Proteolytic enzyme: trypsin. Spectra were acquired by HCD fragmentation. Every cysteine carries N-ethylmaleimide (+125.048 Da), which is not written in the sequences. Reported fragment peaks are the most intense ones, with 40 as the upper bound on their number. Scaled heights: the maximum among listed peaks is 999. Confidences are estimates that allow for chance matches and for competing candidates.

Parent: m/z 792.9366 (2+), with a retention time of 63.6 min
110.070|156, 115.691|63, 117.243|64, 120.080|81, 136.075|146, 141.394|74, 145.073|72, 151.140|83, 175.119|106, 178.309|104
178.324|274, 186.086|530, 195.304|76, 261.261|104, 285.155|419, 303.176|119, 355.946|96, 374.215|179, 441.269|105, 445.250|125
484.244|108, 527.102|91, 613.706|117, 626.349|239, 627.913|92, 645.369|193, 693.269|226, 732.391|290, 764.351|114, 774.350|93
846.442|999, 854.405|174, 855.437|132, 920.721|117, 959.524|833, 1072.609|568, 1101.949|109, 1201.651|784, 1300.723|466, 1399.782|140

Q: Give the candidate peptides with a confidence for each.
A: GQVVELINSSIAAQR
Match probability: 99%

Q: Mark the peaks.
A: 846.44 y8; 959.52 y9; 1201.65 y11; 1072.61 y10; 186.09 b2; 1300.72 y12; 285.16 b3; 732.39 y7; 626.35 b6; 645.37 y6; 374.22 y3; 1399.78 y13; 445.25 y4; 303.18 y2; 175.12 y1; 441.27 int VVEL

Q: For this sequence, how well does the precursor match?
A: The computed m/z is 792.9388; the error is therefore -2.8 ppm.